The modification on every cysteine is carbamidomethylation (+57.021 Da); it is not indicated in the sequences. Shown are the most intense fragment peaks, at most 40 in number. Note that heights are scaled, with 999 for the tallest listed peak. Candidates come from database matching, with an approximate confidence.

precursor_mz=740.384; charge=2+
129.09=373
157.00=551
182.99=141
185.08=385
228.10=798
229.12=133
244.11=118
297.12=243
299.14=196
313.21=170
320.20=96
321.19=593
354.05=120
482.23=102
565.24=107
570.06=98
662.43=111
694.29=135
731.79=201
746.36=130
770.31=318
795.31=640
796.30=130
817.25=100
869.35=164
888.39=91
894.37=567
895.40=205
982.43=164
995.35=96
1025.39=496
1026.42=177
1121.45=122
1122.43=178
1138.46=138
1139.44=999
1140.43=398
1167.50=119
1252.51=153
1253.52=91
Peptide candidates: {"GVAINMVTEEDK[Label:13C(6)15N(2)]R[Label:13C(6)15N(4)]": "almost certain"}
Mods: a heavy SILAC label on K12 and a heavy SILAC label on R13; Molecular formula: C48[13C]12H104N12[15N]6O22S; Monoisotopic mass: 1478.7518 Da; Intensity explained: 71%; Bond coverage: 10 of 12; From protein: Eukaryotic initiation factor 4A-I (EIF4A1, P60842); Protein's organism: Homo sapiens; Observed mass: 1478.753 Da; Stretches of unproven order: G1-V2, E10-D11
Annotated peaks: 185.08 [y1], 321.19 [y2], 565.24 [y4], 694.29 [y5], 795.31 [y6], 894.37 [y7], 1025.39 [y8], 1139.44 [y9], 1252.51 [y10], 662.43 [y11 2+], 157.00 [b2], 228.10 [b3], 1121.45 [y9-H2O], 1122.43 [y9-NH3], 129.09 [a2], 313.21 [a4], 796.30 [y6 iso1], 895.40 [y7 iso1], 1140.43 [y9 iso1], 1253.52 [y10 iso1]

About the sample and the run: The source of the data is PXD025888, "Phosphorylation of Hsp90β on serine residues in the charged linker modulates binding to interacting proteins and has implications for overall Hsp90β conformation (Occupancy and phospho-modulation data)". The sample originates from Homo sapiens. The mass spectrometer was Orbitrap Fusion. The fragment scans are low resolution (about ±0.5 m/z).